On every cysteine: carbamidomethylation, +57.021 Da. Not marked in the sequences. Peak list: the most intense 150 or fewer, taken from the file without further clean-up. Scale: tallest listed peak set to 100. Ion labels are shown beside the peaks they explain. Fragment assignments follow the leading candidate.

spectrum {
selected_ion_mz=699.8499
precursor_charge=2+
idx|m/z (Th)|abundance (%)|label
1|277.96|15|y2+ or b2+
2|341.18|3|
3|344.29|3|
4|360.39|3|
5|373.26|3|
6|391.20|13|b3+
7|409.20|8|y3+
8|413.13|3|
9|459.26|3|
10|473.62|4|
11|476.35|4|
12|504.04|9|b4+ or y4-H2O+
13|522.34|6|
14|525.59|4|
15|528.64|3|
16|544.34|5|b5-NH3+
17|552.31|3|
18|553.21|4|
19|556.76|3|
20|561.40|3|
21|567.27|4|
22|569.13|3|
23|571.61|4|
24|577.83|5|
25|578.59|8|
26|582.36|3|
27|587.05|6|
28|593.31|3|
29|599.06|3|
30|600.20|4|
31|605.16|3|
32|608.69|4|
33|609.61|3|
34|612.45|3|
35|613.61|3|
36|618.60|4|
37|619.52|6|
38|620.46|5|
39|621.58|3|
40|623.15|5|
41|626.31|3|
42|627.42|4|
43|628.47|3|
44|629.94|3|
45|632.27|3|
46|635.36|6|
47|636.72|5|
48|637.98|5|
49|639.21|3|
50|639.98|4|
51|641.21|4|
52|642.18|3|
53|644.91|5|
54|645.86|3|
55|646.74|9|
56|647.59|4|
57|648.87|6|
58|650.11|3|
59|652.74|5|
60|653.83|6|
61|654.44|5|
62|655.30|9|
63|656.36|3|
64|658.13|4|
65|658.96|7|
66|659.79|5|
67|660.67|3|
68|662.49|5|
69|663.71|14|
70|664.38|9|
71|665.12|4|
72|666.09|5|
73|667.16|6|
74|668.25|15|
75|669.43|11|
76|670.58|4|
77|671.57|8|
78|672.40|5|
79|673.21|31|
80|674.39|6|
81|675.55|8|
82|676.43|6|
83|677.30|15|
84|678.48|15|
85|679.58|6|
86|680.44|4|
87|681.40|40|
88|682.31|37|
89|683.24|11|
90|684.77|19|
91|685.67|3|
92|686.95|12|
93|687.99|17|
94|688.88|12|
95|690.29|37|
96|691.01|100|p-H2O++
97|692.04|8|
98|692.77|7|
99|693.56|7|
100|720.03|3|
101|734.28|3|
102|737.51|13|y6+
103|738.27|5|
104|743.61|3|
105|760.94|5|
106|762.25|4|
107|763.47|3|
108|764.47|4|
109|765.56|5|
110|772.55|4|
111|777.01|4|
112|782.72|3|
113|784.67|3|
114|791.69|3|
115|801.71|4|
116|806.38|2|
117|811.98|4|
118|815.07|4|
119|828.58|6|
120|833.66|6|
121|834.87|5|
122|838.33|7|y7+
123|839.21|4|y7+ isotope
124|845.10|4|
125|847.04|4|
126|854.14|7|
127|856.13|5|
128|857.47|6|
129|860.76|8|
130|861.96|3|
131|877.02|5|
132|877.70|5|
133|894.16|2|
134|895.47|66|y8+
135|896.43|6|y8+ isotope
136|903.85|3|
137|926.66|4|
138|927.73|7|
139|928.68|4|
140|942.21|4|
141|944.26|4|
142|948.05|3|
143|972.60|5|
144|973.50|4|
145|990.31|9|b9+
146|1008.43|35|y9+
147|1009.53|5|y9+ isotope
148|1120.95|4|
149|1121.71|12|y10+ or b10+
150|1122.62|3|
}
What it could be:
1. YNILGTNTIMDK(ox) (prob. 99%)
Backbone bonds with an ion: 5 of 11; Source protein: Heterogeneous nuclear ribonucleoprotein U (HNRNPU, Q00839); Protein positions: 525-536

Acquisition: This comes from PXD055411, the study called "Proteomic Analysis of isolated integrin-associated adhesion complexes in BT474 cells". The sample was taken from Homo sapiens. Sample details: strain: BT474; material: isolated integrin-associated adhesion complexes. Source instrument: LTQ FT. Expect fragment mass errors of up to 0.5 m/z.